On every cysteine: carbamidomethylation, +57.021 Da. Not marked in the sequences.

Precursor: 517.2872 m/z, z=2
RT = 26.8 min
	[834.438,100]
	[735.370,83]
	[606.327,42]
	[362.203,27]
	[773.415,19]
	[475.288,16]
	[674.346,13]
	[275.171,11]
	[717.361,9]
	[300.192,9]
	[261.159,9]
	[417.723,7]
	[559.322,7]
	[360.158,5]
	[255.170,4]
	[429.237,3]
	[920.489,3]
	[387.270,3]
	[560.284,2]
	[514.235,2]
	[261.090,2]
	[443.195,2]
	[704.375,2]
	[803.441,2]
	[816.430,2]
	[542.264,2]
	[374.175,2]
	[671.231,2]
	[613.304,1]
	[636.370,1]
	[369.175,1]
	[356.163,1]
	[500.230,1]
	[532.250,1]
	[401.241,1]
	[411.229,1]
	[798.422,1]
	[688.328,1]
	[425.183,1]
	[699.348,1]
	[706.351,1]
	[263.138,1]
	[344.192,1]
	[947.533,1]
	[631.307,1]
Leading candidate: LFVDGDVLR 90%
Modifications: none
Molecular formula: C47H76N12O14
Calculated mass: 1032.5604 Da
Precursor mass error: -0.5 ppm
Intensity explained: 13%
Source protein: FHA/GAF domain protein (MXAN_6571, Q1CY30)
Position in protein: 47-55
Precursor neutral mass: 1032.560 Da
Peak assignments:
261.159 b(2)
387.270 y(3)
559.322 y(5)
674.346 y(6)
773.415 y(7)
920.489 y(8)
Looks chimeric with: SLVEMLSAGK (2+), giving y(3) 275.171, b(3) 300.192, y(4) 362.203, b(4) 429.237, y(5) 475.288, y(6) 606.327, y(7) 735.370, y(8) 834.438

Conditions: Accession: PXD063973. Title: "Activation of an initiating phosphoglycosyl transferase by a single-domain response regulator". Organism: Myxococcus xanthus DK 1622. The sample: strain: DK1622 background; material: cells. Digestion: trypsin. How were the spectra acquired? On Orbitrap Exploris 480, using HCD.